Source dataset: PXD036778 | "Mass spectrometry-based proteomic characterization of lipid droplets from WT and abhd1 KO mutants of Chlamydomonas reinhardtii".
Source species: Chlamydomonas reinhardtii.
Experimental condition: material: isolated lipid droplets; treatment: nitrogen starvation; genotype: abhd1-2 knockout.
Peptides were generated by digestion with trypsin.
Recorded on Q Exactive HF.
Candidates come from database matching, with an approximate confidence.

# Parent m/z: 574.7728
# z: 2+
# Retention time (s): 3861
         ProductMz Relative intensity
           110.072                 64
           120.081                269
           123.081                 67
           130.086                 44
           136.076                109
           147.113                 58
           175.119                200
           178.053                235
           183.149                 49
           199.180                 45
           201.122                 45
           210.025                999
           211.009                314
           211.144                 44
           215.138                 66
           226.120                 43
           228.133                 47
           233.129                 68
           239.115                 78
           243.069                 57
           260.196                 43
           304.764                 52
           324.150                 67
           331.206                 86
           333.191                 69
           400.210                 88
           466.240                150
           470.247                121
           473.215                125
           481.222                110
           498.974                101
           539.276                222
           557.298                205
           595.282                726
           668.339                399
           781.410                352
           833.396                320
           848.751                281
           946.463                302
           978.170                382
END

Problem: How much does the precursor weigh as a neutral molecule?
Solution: 1147.531 Da; that is (m/z − 1.00728) times 2.

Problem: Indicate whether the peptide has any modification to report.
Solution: No, there is none to report.

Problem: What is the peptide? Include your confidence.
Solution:
  SDITFDHWK 0.98

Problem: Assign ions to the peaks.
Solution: 110.072: imm(H); 120.081: imm(F); 130.086: y1-NH3; 147.113: y1; 333.191: y2; 470.247: y3; 833.396: y6; 946.463: y7